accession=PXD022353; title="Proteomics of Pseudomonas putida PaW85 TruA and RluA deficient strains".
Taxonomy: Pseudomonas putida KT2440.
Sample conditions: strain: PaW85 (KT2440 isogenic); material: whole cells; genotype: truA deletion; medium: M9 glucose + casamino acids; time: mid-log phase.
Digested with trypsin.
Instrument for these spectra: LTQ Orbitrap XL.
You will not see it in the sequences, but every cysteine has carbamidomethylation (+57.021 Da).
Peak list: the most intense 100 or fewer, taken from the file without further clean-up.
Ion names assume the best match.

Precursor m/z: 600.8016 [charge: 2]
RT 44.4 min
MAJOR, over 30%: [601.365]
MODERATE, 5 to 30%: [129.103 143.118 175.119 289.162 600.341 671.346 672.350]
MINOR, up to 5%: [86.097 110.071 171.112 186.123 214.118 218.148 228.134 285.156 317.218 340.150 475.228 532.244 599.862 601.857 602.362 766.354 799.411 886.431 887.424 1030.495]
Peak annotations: 175.12 is y1 +R, 289.16 is y2 +N, 475.23 is y4 +AD, 671.35 is y6 +PV, 799.41 is y7 +Q, 886.43 is y8 +S, 1030.50 is y10 +GS, 171.11 is b2 +GL, 228.13 is b3 +G, 143.12 is a2, 86.10 is imm L/I, 672.35 is y6 iso1
Ranked matches:
#1 GLGSSQPVADNR [confident]
Modifications: none | Theoretical neutral mass: 1199.5895 Da | Precursor error: -0.7 ppm | Explained intensity: 35% | Bond coverage: 8 of 11 | Protein: OmpA family protein (PP_4669, Q88DZ9) | Residues: 143-154 | Observed mass: 1199.589 Da | Order not fixed by the main ion series: G1-L2, P7-V8, A9-D10